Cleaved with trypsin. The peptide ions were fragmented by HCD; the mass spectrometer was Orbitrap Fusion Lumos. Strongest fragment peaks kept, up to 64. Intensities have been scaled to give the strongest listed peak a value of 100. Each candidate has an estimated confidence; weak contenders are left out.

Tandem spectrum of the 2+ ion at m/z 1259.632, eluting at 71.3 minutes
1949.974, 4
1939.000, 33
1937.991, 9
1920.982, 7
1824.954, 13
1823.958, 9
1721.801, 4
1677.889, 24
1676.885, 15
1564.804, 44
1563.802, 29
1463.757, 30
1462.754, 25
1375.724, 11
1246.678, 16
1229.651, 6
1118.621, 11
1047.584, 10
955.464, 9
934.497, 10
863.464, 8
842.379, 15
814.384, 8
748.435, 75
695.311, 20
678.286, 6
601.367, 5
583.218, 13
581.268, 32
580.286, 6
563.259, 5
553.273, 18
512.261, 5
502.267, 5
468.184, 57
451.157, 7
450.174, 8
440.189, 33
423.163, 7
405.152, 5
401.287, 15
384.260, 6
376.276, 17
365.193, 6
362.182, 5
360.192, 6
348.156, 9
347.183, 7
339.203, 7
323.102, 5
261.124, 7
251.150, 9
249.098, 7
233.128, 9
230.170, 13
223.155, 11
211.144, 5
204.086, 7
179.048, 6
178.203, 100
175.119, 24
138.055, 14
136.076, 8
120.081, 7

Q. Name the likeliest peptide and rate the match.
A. {"DSQHLNFLTSEQALADFAELIR": "very high, 99%"}

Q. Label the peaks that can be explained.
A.
175.119: y1 +R
401.287: y3 +LI
601.367: y5 +AE
748.435: y6 +F
863.464: y7 +D
934.497: y8 +A
1047.584: y9 +L
1118.621: y10 +A
1246.678: y11 +Q
1375.724: y12 +E
1462.754: y13 +S
1563.802: y14 +T
1676.885: y15 +L
1823.958: y16 +F
1937.991: y17 +N
468.184: b4
581.268: b5 +L
695.311: b6 +N
842.379: b7 +F
955.464: b8 +L
384.260: y3-17
1229.651: y11-17
1920.982: y17-17
450.174: b4-18
451.157: b4-17
563.259: b5-18
678.286: b6-17
440.189: a4
553.273: a5
814.384: a7
223.155: int(HL-28)
251.150: int(HL)
348.156: int(FAE)
365.193: int(HLN)
512.261: int(HLNF)
120.081: Imm-F
1463.757: y13 iso1
1564.804: y14 iso1
1677.889: y15 iso1
1824.954: y16 iso1

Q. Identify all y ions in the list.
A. y1, y3, y5, y6, y7, y8, y9, y10, y11, y12, y13, y14, y15, y16 and y17.

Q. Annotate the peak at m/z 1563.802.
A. m/z: 1563.802 | Ion: y14 | Description: the last 14 residues (TSEQALADFAELIR), charge 1+

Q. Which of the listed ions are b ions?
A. b4, b5, b6, b7 and b8.